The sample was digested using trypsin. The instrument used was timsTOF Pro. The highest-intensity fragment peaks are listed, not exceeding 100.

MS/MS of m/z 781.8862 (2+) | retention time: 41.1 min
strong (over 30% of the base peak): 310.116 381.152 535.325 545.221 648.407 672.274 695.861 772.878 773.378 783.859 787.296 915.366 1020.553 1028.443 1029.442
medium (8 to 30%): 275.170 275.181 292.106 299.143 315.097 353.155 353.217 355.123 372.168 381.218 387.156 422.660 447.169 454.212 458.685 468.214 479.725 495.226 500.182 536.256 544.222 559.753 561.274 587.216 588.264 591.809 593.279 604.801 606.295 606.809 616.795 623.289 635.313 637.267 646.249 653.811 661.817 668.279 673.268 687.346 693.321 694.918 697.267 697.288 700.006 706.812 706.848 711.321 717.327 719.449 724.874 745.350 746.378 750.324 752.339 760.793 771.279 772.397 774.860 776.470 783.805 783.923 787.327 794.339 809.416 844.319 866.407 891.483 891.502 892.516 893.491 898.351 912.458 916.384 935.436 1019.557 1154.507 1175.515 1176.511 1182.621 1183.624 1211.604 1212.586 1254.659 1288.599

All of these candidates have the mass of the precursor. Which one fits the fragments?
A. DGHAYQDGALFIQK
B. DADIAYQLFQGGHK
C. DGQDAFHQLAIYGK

Answer: A
In terms of matched b and y ions, the counts are 22 for A, 0 for B and 1 for C.

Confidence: 99%
Peak annotations:
275.170  y2+
292.106  b3-H2O+
310.116  b3+
353.155  a4+
372.168  int. HAY
381.152  b4+
422.660  b8++
535.325  y4+
544.222  b5+
588.264  b11++
591.809  y10++
648.407  y5+
672.274  b6+
687.346  y12-NH3++
695.861  y12++
719.449  y6+
772.878  precursor-H2O++
773.378  precursor-NH3++
776.470  y7+
787.296  b7+
844.319  b8+
891.502  y8+
915.366  b9+
1019.557  y9+
1028.443  b10+
1029.442  b10+ isotope
1175.515  b11+
1176.511  b11+ isotope
1182.621  y10+
1183.624  y10+ isotope
1288.599  b12+